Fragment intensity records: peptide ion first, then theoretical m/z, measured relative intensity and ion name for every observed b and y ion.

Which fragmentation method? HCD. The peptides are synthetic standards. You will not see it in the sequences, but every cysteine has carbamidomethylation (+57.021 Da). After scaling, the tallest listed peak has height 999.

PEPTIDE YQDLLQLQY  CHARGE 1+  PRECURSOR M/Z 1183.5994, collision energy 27
(292.129, 480) <b2>;(310.140, 310) <y2>;(407.156, 979) <b3>;(423.224, 180) <y3>
(520.240, 999) <b4>;(551.282, 360) <y4>;(633.324, 919) <b5>;(664.366, 140) <y5>
(761.383, 919) <b6>;(777.451, 30) <y6>;(874.467, 749) <b7>;(892.477, 20) <y7>
(1002.525, 200) <b8>

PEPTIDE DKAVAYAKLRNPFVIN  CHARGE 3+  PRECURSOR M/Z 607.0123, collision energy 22
(133.061, 545) <y1>;(244.129, 91) <b2>;(246.145, 363) <y2>;(703.401, 91) <y12++>
(737.912, 91) <b13++>;(752.935, 182) <y13++>;(787.446, 999) <b14++>;(788.454, 636) <y14++>
(843.988, 818) <b15++>

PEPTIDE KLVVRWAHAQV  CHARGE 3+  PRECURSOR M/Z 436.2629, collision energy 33
(118.086, 576) <y1>;(242.186, 269) <b2>;(246.145, 231) <y2>;(317.182, 77) <y3>
(427.274, 77) <b7++>;(454.241, 77) <y4>;(483.767, 115) <y8++>;(495.803, 999) <b8++>
(531.322, 961) <b9++>;(533.301, 269) <y9++>;(589.843, 269) <y10++>;(595.351, 115) <b10++>
(853.541, 77) <b7>

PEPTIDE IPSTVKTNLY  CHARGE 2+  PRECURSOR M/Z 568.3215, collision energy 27
(182.081, 130) <y1>;(211.144, 90) <b2>;(295.165, 40) <y2>;(298.176, 20) <b3>
(399.224, 20) <b4>;(421.243, 80) <b8++>;(477.785, 50) <b9++>;(498.292, 40) <b5>
(511.779, 999) <y9++>;(626.387, 10) <b6>;(638.351, 60) <y5>;(727.435, 10) <b7>
(737.419, 50) <y6>;(838.467, 90) <y7>;(841.478, 110) <b8>;(925.499, 270) <y8>
(954.562, 50) <b9>;(1022.552, 140) <y9>

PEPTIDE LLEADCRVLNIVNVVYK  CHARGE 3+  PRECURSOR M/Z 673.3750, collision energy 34
(147.113, 230) <y1>;(227.175, 509) <b2>;(310.176, 589) <y2>;(356.218, 50) <b3>
(409.245, 210) <y3>;(508.313, 70) <y4>;(592.808, 90) <b10++>;(622.356, 140) <y5>
(649.350, 10) <b11++>;(658.906, 20) <y11++>;(721.424, 170) <y6>;(738.921, 420) <y12++>
(796.435, 120) <y13++>;(831.953, 370) <y14++>;(834.508, 50) <y7>;(858.414, 20) <b7>
(896.475, 999) <y15++>;(948.551, 100) <y8>;(953.017, 250) <y16++>;(957.482, 50) <b8>
(1061.635, 20) <y9>;(1070.566, 30) <b9>;(1160.704, 30) <y10>;(1184.609, 70) <b10>

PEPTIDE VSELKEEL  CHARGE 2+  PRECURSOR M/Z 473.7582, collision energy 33
(132.102, 569) <y1>;(187.108, 639) <b2>;(316.150, 100) <b3>;(390.187, 60) <y3>
(429.234, 60) <b4>;(518.282, 919) <y4>;(631.366, 649) <y5>;(686.372, 110) <b6>
(760.409, 390) <y6>;(815.415, 160) <b7>;(847.441, 999) <y7>

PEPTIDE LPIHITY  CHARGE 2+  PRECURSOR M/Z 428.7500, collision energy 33
(182.081, 999) <y1>;(211.144, 90) <b2>;(283.129, 330) <y2>;(372.208, 220) <y6++>
(461.287, 599) <b4>;(533.272, 200) <y4>;(574.371, 110) <b5>;(646.356, 90) <y5>
(743.409, 270) <y6>

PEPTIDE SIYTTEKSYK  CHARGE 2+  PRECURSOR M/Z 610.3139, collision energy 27
(147.113, 70) <y1>;(201.123, 410) <b2>;(310.176, 30) <y2>;(364.187, 80) <b3>
(378.200, 10) <y6++>;(397.208, 60) <y3>;(428.724, 50) <y7++>;(465.234, 30) <b4>
(510.256, 999) <y8++>;(525.303, 80) <y4>;(566.798, 80) <y9++>;(654.346, 70) <y5>
(755.393, 220) <y6>;(856.441, 420) <y7>;(910.452, 20) <b8>;(1019.504, 779) <y8>
(1073.515, 20) <b9>